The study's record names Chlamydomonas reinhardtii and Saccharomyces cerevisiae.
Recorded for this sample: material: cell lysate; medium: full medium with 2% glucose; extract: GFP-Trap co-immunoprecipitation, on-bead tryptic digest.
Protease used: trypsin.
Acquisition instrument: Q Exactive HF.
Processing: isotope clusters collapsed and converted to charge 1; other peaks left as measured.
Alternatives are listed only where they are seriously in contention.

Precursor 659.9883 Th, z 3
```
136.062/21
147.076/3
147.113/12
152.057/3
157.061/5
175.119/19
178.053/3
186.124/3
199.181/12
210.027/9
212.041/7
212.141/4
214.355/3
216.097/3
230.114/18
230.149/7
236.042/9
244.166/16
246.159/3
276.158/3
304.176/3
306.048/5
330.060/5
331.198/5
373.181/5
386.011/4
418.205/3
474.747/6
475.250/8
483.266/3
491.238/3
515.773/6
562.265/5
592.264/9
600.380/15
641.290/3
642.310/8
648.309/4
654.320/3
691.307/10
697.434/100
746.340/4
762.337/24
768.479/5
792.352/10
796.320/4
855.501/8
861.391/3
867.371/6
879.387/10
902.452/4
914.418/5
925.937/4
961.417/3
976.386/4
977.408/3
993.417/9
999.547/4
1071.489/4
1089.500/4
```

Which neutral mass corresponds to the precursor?
The calculation (m/z − 1.00728) × 3 returns 1976.943 Da.

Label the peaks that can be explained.
y1 (147.113) | y2 (244.166) | y3 (331.198) | y5 (562.265) | y6 (691.307) | y7 (792.352) | y8 (879.387) | b2 (186.124) | prec-NH3(3+) (654.320)

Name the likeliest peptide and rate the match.
#1 KGEIKPSSGTNSTECQSPK [confident]

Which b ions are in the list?
b2.

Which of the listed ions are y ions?
y1, y2, y3, y5, y6, y7 and y8.

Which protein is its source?
5'-3' exoribonuclease 1 (XRN1, P22147, Saccharomyces cerevisiae), residues 1494 to 1512.